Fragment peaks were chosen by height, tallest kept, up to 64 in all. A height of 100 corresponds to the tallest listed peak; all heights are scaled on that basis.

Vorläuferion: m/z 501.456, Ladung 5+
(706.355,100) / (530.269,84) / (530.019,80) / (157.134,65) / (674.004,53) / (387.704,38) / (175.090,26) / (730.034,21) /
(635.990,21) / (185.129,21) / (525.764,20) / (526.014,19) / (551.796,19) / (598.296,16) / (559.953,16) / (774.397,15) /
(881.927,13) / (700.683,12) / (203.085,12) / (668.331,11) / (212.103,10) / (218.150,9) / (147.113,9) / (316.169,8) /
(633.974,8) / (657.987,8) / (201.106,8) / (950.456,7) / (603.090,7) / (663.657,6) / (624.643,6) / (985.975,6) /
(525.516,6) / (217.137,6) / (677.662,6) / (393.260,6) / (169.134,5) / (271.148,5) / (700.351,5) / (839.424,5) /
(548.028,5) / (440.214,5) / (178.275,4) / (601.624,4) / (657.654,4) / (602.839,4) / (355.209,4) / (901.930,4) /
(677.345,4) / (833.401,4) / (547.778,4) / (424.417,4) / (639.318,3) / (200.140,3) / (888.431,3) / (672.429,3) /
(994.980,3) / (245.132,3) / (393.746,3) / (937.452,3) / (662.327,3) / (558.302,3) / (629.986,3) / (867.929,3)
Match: ALMAPNLDSFGRDRALYQEHAK (prob. 90%)
Modified residues: none; Chemical formula: C109H171N33O33S; Monoisotopic mass: 2502.2438 Da; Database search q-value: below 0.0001; Precursor neutral mass: 2502.244 Da; Residues whose order the peaks leave open: A1-L2, P5-N6, L7-D8, S9-D13, R14-Q18
Marked peaks: y1 = 147.113, a2 = 157.134, internal MA-CO = 175.090, b2 = 185.129, y2-H2O = 200.140, internal MA = 203.085, internal PN = 212.103, internal LM-CO = 217.137, y2 = 218.150, internal LM = 245.132, b3 = 316.169, y3 = 355.209, internal PNLD = 440.214, y9 2+ = 558.302, y14 3+ = 559.953, b6 = 598.296, y16 3+ = 635.990, b18 3+ = 674.004, y18 3+ = 706.355, y19 3+ = 730.034, y14 2+ = 839.424, y15-NH3 2+ = 888.431

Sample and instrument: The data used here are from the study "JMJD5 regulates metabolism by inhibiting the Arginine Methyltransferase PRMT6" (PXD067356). The study covers Homo sapiens and Mus musculus. Sample details: genotype: JMJD5 wild type. Digestion: trypsin. The peptide ions were fragmented by HCD; the mass spectrometer was Orbitrap Fusion Lumos.